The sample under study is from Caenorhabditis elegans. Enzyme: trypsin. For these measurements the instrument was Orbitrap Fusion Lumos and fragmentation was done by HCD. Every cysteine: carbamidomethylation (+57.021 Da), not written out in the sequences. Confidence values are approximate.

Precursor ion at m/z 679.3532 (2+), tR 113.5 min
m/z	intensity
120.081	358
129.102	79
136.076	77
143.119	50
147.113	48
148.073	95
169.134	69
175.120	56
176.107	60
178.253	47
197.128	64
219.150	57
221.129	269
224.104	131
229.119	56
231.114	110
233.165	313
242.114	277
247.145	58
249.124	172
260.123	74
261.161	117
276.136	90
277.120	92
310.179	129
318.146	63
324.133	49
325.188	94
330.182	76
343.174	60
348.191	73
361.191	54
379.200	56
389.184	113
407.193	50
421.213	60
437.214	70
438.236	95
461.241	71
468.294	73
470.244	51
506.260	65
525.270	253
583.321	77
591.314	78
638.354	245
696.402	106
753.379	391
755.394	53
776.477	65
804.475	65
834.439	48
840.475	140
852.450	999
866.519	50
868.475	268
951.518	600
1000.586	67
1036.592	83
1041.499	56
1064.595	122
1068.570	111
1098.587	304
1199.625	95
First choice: ASTFVVDLSQYK
Certainty: confident, 99%
Next best: none in contention
Monoisotopic mass: 1356.6925 Da
Precursor mass error: -0.5 ppm
Cleavages seen: 10 of 11
From protein: DeHydrogenases, Short chain (dhs-19, Q22392)
Residues: 90-101
Species: Caenorhabditis elegans
Neutral mass: 1356.692 Da
Order taken from the database: A1-S2
Peak identities:
120.081,imm F
129.102,y1-H2O
136.076,imm Y
147.113,y1
219.150,internal FV-CO
221.129,internal TF-CO
229.119,internal DL
231.114,internal TF-H2O
242.114,b3-H2O
247.145,internal FV
249.124,internal TF
260.123,b3
310.179,y2
330.182,internal TFV-H2O
348.191,internal TFV
379.200,a4
389.184,b4-H2O
407.193,b4
421.213,y3-NH3
438.236,y3
461.241,internal FVVD
506.260,b5
525.270,y4
591.314,y10-H2O++
638.354,y5
753.379,y6
834.439,y7-H2O
852.450,y7
951.518,y8
1098.587,y9
1199.625,y10